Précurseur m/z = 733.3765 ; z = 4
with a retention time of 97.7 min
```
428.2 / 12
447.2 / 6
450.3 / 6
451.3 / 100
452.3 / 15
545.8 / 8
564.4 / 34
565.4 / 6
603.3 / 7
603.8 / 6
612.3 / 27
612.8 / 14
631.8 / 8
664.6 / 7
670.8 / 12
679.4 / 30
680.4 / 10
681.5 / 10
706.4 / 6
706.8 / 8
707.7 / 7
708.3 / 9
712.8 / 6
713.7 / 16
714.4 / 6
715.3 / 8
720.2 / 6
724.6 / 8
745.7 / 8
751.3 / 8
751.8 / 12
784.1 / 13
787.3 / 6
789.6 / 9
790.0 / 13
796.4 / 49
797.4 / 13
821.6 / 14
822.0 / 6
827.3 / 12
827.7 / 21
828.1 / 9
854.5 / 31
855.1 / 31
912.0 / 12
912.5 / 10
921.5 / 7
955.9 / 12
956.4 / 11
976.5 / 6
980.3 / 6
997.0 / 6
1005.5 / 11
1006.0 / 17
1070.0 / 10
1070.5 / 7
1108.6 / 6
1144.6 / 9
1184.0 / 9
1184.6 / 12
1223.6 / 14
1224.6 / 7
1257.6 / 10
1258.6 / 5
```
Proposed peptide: (tmtpro)-DFNDPSQDPDFTQVVELDLK(tmtpro)
Confidence: fairly confident
Elemental formula: C118[13C]14H202N26[15N]4O44 | Calculated mass: 2929.4842 Da | Precursor mass error: -2.5 ppm | Explained intensity: 47% | Bonds covered: 11 of 19 | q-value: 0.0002 | Protein: Cytoplasmic aconitate hydratase (ACO1, P21399) | Location: 345-364 | Protein's organism: Homo sapiens | Residues whose order the peaks leave open: D1-N3, P5-S6, P9-V14
Peak annotations:
```
428.2 / 12 "none"
447.2 / 6 "none"
450.3 / 6 "none"
451.3 / 100 "y_1"
452.3 / 15 "y_1 13C"
545.8 / 8 "none"
564.4 / 34 "y_2"
565.4 / 6 "y_2 13C"
603.3 / 7 "none"
603.8 / 6 "none"
612.3 / 27 "none"
612.8 / 14 "none"
631.8 / 8 "none"
664.6 / 7 "none"
670.8 / 12 "none"
679.4 / 30 "y_3"
680.4 / 10 "y_3 13C"
681.5 / 10 "b_3"
706.4 / 6 "none"
706.8 / 8 "none"
707.7 / 7 "none"
708.3 / 9 "none"
712.8 / 6 "none"
713.7 / 16 "none"
714.4 / 6 "none"
715.3 / 8 "none"
720.2 / 6 "none"
724.6 / 8 "none"
745.7 / 8 "none"
751.3 / 8 "none"
751.8 / 12 "none"
784.1 / 13 "none"
787.3 / 6 "none"
789.6 / 9 "none"
790.0 / 13 "none"
796.4 / 49 "b_4"
797.4 / 13 "b_4 13C"
821.6 / 14 "none"
822.0 / 6 "none"
827.3 / 12 "none"
827.7 / 21 "none"
828.1 / 9 "none"
854.5 / 31 "y_12²⁺"
855.1 / 31 "none"
912.0 / 12 "y_13²⁺"
912.5 / 10 "none"
921.5 / 7 "y_5"
955.9 / 12 "b_14²⁺"
956.4 / 11 "none"
976.5 / 6 "y_14²⁺"
980.3 / 6 "b_6"
997.0 / 6 "none"
1005.5 / 11 "b_15²⁺"
1006.0 / 17 "none"
1070.0 / 10 "b_16²⁺"
1070.5 / 7 "none"
1108.6 / 6 "b_7"
1144.6 / 9 "none"
1184.0 / 9 "b_18²⁺"
1184.6 / 12 "none"
1223.6 / 14 "b_8"
1224.6 / 7 "b_8 13C"
1257.6 / 10 "none"
1258.6 / 5 "none"
```

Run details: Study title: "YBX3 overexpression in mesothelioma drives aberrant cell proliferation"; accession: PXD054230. The sample analysed here came from Homo sapiens. Sample conditions: material: cultured cells; mixed conditions: mesothelioma patient-derived cell lines 7T, 8T, 13T and healthy primary control cells. Proteins were subjected to digestion with trypsin. Acquired on Orbitrap Fusion Lumos with CID. MS2 resolution: low (0.5 m/z tolerance).